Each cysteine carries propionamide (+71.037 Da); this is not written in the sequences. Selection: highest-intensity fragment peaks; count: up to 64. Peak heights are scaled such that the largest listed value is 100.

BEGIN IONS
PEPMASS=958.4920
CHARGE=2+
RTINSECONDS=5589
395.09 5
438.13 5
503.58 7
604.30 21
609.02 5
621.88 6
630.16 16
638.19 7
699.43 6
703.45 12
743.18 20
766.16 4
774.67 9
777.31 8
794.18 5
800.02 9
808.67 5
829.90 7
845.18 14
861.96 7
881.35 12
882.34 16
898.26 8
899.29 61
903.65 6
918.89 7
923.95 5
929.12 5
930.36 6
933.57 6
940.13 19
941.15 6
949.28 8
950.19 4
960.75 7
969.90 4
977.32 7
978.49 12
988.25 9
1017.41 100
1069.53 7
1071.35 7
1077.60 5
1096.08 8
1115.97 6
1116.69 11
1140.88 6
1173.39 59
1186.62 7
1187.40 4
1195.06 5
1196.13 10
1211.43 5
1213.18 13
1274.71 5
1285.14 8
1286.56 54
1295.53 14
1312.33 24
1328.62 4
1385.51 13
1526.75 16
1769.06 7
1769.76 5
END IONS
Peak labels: y6+ (604.30) | y7+ (703.45) | y9+ (845.18) | y11+ (1017.41) | y12+ (1116.69) | y13+ (1173.39) | y14+ (1286.56) | y15+ (1385.51) | b5+ (630.16) | b6+ (743.18) | b7+ (800.02) | b8+ (899.29) | b10+ (1071.35) | b13+ (1312.33) | b15+ (1526.75) | b18+ (1769.76) | b8-H2O+ (881.35) | b8-NH3+ (882.34) | b13-NH3+ (1295.53) | precursor-H2O++ (949.28)
Match: INECVIGVGDAAVTLGGEK [secure]
Formula: C81H138N22O29S; Theoretical neutral mass: 1914.9721 Da; Intensity explained: 63%; Backbone bonds with an ion: 10 of 18; Precursor neutral mass: 1914.969 Da; Order taken from the database: I1-C4, G9-D10, T14-L15, G16-E18

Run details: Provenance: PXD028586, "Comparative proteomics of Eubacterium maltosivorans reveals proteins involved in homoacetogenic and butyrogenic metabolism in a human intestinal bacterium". Sample source (organism): Eubacterium maltosivorans. Recorded for this sample: material: cells; time: late exponential phase. Proteins were subjected to digestion with trypsin. MS instrument: LTQ Orbitrap | fragmentation: CID. Fragments were measured at unit resolution, so match them within 0.5 m/z.